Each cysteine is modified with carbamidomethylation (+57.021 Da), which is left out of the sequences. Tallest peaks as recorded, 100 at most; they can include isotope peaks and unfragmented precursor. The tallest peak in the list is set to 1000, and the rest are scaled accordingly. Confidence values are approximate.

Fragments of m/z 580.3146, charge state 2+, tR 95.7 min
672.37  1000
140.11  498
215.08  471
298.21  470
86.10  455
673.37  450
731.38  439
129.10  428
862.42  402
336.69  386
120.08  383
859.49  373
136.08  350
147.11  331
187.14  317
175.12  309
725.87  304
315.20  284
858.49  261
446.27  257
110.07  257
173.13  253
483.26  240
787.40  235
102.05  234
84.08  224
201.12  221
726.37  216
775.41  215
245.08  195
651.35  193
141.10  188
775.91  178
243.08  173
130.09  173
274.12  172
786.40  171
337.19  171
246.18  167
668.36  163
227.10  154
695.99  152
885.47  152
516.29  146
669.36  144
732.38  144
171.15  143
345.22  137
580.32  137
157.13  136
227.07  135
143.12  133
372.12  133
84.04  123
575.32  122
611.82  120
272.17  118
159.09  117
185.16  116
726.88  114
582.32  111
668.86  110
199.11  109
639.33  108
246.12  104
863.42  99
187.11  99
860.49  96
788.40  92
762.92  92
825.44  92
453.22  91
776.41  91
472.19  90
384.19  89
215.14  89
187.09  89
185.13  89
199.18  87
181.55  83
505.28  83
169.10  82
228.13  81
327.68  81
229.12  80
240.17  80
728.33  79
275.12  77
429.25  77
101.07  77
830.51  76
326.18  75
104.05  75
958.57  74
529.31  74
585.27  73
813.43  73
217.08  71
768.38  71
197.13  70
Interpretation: LK[+56.0262]MPEMNIK (probable)
Mods: propionylation on K2
Molecular formula: C51H90N12O14S2
Intensity explained: 23%
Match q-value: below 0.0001
Protein: Neuroblast differentiation-associated protein AHNAK (AHNAK, Q09666)
Protein positions: 2567-2575
Protein's organism: Homo sapiens
Precursor neutral mass: 1158.615 Da
Order not fixed by the main ion series: L1-K2, P4-E5, N7-I8
Labelled peaks: 84.04 E-H2O immonium, 84.08 K-NH3 immonium, 86.10 L/I immonium, 102.05 E immonium, 104.05 M immonium, 129.10 y1-H2O, 130.09 y1-NH3, 147.11 y1, 298.21 b2, 429.25 b3, 505.28 y4, 580.32 parent++, 731.38 y6, 732.38 y6 isotope, 768.38 b6-H2O, 786.40 b6, 862.42 y7, 863.42 y7 isotope

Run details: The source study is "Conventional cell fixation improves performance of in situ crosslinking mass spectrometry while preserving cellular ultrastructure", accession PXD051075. Organisms in this study: Escherichia coli and Homo sapiens. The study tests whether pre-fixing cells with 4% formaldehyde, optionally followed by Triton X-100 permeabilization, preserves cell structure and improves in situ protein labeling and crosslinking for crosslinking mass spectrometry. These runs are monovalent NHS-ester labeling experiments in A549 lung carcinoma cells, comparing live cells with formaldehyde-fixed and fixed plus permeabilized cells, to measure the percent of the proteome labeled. Sample conditions: strain: A549; material: cells; treatment: no fixation; dose: 1 mM labeling reagent; time: 30 min labeling; medium: Ham's F-12K with 10% FBS. The enzyme used for digestion was trypsin. Instrument used: Orbitrap Eclipse. Fragmentation used: HCD.